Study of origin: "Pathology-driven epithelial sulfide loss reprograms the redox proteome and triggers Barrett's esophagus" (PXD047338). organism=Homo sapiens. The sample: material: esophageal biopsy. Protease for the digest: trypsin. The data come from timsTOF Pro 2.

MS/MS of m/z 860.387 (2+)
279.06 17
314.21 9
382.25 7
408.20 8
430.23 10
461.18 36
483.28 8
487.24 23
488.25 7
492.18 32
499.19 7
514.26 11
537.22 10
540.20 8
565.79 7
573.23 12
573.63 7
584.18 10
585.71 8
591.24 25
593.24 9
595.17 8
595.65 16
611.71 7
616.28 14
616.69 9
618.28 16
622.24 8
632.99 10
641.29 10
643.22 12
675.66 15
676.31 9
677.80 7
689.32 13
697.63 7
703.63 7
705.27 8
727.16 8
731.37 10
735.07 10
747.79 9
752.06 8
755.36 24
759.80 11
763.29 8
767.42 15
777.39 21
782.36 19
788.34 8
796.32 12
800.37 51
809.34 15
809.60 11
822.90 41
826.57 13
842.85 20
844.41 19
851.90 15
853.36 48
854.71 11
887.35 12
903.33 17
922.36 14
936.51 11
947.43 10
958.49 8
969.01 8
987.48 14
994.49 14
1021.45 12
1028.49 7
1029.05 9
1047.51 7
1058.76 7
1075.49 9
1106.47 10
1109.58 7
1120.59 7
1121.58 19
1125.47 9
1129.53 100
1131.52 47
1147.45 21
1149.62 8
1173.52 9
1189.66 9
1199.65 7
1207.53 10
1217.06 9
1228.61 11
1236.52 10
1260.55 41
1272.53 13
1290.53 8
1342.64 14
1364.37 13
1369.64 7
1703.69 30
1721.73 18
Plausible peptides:
1. M(+31.99)DVNVGDIDIEGPEGK (very likely, 85%)
2. something else (long shot, 15%)
PTMs: dioxidation on M1; Monoisotopic mass: 1718.7669 Da; Measured neutral mass: 1718.759 Da
Ions assigned: 430.23 y4+, 616.28 y6+, 844.41 y8+, 1129.53 y11+, 1228.61 y12+, 1342.64 y13+, 279.06 b2+, 492.18 b4+, 591.24 b5+, 763.29 b7+, 1290.53 b12+, 573.23 b5-H2O+, 1272.53 b12-H2O+